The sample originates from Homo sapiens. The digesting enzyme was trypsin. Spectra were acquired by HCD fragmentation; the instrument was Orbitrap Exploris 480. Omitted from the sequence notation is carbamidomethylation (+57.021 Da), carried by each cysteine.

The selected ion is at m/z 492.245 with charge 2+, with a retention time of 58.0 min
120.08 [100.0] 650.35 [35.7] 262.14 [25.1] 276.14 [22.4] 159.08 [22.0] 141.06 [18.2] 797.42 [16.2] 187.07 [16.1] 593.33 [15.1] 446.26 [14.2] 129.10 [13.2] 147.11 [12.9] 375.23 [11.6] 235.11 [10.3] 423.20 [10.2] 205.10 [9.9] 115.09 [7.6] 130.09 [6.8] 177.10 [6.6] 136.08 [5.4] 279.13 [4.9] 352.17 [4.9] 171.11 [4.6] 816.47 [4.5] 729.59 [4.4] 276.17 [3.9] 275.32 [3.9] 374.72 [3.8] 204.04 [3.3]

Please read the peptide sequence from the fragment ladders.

For precursor m/z 492.245 and charge 2+: neutral mass 982.475 Da.

With water plus a proton (19.018) as the starting point, the y ladder from the C-terminus reads:
y1 147.11: +128.09 = K
y2 262.14: +115.03 = D
y3 375.23: +113.09 = L/I
y4 446.26: +71.03 = A
y5 593.33: +147.07 = F
y6 650.35: +57.02 = G
y7 797.42: +147.07 = F
The last y ion falls 186.06 short of MH+, which corresponds to perhaps W, or A + D, or E + G (order unknown)

Reading, N- to C-terminus: [gap 186.06]FGFALDK (unresolved stretches are given as masses). Read L as L or I.

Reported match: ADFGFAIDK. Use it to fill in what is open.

The gap of 186.06 is AD, calculated 186.064.
Total: 982.476 Da calculated, 982.475 Da from the precursor.

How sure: 0.99
Annotated peaks:
m/z 147.11: y1
m/z 262.14: y2
m/z 375.23: y3
m/z 446.26: y4
m/z 593.33: y5
m/z 650.35: y6
m/z 797.42: y7
m/z 187.07: b2
m/z 129.10: y1-H2O
m/z 130.09: y1-NH3
m/z 159.08: a2
m/z 177.10: internal-FG-CO
m/z 205.10: internal-FG
m/z 276.14: internal-GFA
m/z 352.17: internal-FGF
m/z 423.20: internal-FGFA
m/z 120.08: imm. F